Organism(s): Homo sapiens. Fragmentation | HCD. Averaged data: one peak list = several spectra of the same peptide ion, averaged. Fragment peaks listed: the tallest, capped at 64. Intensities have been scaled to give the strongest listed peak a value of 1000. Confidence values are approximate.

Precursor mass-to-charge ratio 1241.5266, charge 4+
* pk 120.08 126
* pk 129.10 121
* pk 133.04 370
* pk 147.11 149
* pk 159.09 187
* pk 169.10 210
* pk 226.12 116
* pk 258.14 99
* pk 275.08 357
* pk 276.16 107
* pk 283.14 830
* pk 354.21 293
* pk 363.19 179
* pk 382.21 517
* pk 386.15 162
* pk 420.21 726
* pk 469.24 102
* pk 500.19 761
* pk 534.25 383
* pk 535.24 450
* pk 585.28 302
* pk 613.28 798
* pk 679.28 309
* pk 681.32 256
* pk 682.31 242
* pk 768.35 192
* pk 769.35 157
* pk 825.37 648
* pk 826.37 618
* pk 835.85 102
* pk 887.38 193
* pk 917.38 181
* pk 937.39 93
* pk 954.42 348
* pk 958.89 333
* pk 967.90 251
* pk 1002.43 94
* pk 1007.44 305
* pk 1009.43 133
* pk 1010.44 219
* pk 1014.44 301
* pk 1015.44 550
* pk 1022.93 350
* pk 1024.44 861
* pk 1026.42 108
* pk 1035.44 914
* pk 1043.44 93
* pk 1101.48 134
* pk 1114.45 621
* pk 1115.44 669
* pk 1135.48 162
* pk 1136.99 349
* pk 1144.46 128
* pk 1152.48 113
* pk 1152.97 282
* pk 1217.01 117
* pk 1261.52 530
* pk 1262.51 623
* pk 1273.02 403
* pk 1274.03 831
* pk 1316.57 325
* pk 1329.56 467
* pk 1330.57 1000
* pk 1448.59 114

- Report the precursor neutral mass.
  Take the m/z, subtract 1.00728, multiply what remains by 4, and you get 4962.077 Da.

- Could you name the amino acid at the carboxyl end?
  Residue: lysine (K).

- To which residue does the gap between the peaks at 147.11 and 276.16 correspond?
  Measured gap 129.05 versus residue mass 129.04: a match to glutamate (E).

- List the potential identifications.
  TSC[+57.0215]SSRPC[+57.0215]VPPSC[+57.0215]HGYTLPGAC[+57.0215]NIPANVSNC[+57.0215]NWFC[+57.0215]EGSFNGSEK
Posterior probability: 99%

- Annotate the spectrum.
  m/z 120.08: immonium F
m/z 129.10: y1-H2O
m/z 133.04: immonium C(cam)
m/z 147.11: y1
m/z 159.09: immonium W
m/z 169.10: PA internal
m/z 226.12: PGA internal
m/z 258.14: y2-H2O
m/z 275.08: C[+57.0215]N internal
m/z 276.16: y2
m/z 283.14: PAN internal
m/z 363.19: y3
m/z 382.21: PANV internal
m/z 386.15: PGAC[+57.0215] internal
m/z 420.21: y4
m/z 469.24: PANVS internal
m/z 500.19: PGAC[+57.0215]N internal
m/z 534.25: y5
m/z 613.28: PGAC[+57.0215]NI internal
m/z 679.28: b6
m/z 681.32: y6
m/z 768.35: y7
m/z 769.35: y7 M+1
m/z 825.37: y8
m/z 826.37: y8 M+1
m/z 835.85: b15 2+
m/z 887.38: b24 3+
m/z 917.38: b16 2+
m/z 937.39: y9-NH3
m/z 954.42: y9
m/z 958.89: b17-H2O 2+
m/z 967.90: b17 2+
m/z 1007.44: a9
m/z 1015.44: b18-H2O 2+
m/z 1024.44: b18 2+
m/z 1035.44: b9
m/z 1101.48: b20 2+
m/z 1114.45: y10
m/z 1115.44: y10 M+1
m/z 1136.99: b21 2+
m/z 1152.48: y20 2+
m/z 1152.97: y20 2+ M+1
m/z 1217.01: b22 2+
m/z 1261.52: y11
m/z 1262.51: y11 M+1
m/z 1274.03: b23 2+
m/z 1316.57: b12
m/z 1330.57: b24 2+

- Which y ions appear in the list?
  y1, y2, y3, y4, y5, y6, y7, y8, y9, y10, y11 and y20.

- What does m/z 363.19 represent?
  The peak at m/z 363.19 is y3: the last 3 residues (SEK), charge 1+.

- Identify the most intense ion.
  mz=1330.57; ion=b24 2+; description=the first 24 residues (TSCSSRPCVPPSCHGYTLPGACNI), charge 2+

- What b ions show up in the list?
  b6, b9, b12, b15, b16, b17, b18, b20, b21, b22, b23 and b24.